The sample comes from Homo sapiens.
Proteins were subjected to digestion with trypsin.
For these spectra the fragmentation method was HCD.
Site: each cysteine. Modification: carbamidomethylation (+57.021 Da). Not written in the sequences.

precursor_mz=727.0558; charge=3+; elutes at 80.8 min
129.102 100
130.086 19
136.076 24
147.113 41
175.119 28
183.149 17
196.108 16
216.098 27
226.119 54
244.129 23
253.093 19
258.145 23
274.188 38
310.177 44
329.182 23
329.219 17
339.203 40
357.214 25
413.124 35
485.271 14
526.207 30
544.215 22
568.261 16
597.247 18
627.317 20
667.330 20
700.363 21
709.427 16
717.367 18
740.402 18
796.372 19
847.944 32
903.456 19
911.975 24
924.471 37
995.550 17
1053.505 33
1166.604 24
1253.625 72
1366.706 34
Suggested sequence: N(+0.98)KLQSQLLSIEKEVEEYK
Assignment confidence: secure
Formula: C96H159N23O34
Matched intensity: 78%
Backbone bonds with an ion: 14 of 17
Neutral mass: 2178.146 Da
Stretches of unproven order: N1-K2, S5-Q6
Fragment matches: 129.102 [y1-H2O]; 130.086 [y1-NH3]; 136.076 [imm Y]; 147.113 [y1]; 216.098 [int. QS]; 226.119 [b2-H2O]; 244.129 [b2]; 258.145 [int. EK]; 310.177 [y2]; 329.182 [int. LQS]; 329.219 [a3]; 339.203 [b3-H2O]; 357.214 [b3]; 485.271 [b4]; 568.261 [y4]; 627.317 [y10²⁺]; 667.330 [y5]; 700.363 [b6]; 740.402 [y12²⁺]; 796.372 [y6]; 847.944 [y14²⁺]; 903.456 [y15-NH3²⁺]; 911.975 [y15²⁺]; 924.471 [y7]; 995.550 [b9-H2O]; 1053.505 [y8]; 1166.604 [y9]; 1253.625 [y10]; 1366.706 [y11]